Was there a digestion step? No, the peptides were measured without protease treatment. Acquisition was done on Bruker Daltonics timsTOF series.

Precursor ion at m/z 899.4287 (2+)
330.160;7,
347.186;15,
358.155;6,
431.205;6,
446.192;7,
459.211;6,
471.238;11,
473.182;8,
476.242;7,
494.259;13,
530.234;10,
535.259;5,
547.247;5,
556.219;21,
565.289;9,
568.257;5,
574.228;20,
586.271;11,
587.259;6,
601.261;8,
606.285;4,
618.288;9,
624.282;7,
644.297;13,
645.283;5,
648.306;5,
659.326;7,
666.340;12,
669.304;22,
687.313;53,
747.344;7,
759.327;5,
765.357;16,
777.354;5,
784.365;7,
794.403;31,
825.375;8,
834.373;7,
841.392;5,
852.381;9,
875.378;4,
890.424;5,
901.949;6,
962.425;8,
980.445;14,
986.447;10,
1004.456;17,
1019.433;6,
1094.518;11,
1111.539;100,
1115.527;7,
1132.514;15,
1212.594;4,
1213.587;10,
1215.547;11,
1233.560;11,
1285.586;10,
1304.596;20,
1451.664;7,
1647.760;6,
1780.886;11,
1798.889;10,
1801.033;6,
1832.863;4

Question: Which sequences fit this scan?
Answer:
* IDIEDTPGYQTAFSQL: 0.99

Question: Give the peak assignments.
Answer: 330.160 = y3-NH3, 347.186 = y3, 358.155 = internal DIE, 459.211 = internal IEDT, 471.238 = b4, 473.182 = internal DIED, 476.242 = y4-H2O, 494.259 = y4, 547.247 = internal PGYQT, 565.289 = y5, 568.257 = b5-H2O, 586.271 = b5, 618.288 = internal PGYQTA, 659.326 = a6, 666.340 = y6, 669.304 = b6-H2O, 687.313 = b6, 784.365 = b7, 794.403 = y7, 841.392 = b8, 890.424 = prec-H2O++, 986.447 = b9-H2O, 1004.456 = b9, 1094.518 = y10-NH3, 1111.539 = y10, 1132.514 = b10, 1212.594 = y11, 1215.547 = b11-H2O, 1233.560 = b11, 1304.596 = b12, 1451.664 = b13

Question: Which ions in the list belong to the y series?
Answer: y3, y4, y5, y6, y7, y10 and y11.

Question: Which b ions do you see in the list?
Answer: b4, b5, b6, b7, b8, b9, b10, b11, b12 and b13.